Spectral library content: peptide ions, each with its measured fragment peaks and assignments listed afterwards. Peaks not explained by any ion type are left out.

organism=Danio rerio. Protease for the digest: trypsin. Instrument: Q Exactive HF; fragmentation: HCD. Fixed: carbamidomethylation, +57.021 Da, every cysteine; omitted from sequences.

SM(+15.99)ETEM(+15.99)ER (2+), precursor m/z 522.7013
158.093 22 y1-NH3
171.076 46 b2-CH4SO
175.120 94 y1
235.076 42 b2
364.118 15 b3
451.199 14 y3
490.702 22 precursor-CH4SO++
580.242 18 y4
617.293 22 y5-CH4SO
681.285 42 y5
746.332 59 y6-CH4SO
810.330 100 y6
P(correct): 0.99

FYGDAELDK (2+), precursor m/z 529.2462
120.081 100 immonium F
129.103 18 y1-H2O
130.087 10 y1-NH3
136.076 75 immonium Y
147.113 15 y1
173.092 3 int AE-CO
201.088 7 int AE
244.092 3 int GDA
262.141 12 y2
283.145 60 a2
311.139 7 b2
373.137 9 int GDAE
375.224 11 y3
504.268 5 y4
575.306 16 y5
690.331 5 y6
747.353 74 y7
910.418 23 y8
P(correct): 0.99

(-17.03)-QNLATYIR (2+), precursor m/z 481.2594
136.076 40 immonium Y
175.119 81 y1
226.084 16 b2
288.205 39 y2
311.171 46 a3
339.167 43 b3
451.268 75 y3
552.314 100 y4
606.335 20 y5-NH3
623.357 79 y5
P(correct): 0.99

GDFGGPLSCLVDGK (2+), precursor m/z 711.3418
120.081 100 immonium F
129.103 23 y1-H2O
130.086 5 y1-NH3
147.113 10 y1
201.124 5 int LS
204.135 19 y2
205.098 7 int FG
319.162 22 y3
418.232 9 y4
434.164 7 b5
494.761 18 y9++
523.270 6 y10++
531.312 7 y5
691.346 14 y6
778.379 40 y7
891.467 10 y8
988.517 33 y9
1045.538 21 y10
1102.556 22 y11
P(correct): 0.99

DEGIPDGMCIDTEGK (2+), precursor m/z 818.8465
129.103 7 y1-H2O
147.113 6 y1
204.135 6 y2
217.084 6 a2
245.078 26 b2
302.099 100 b3
387.189 18 a4
415.184 5 b4
611.755 26 y11++
822.366 7 y7
1010.426 9 y9
1222.509 97 y11
P(correct): 0.99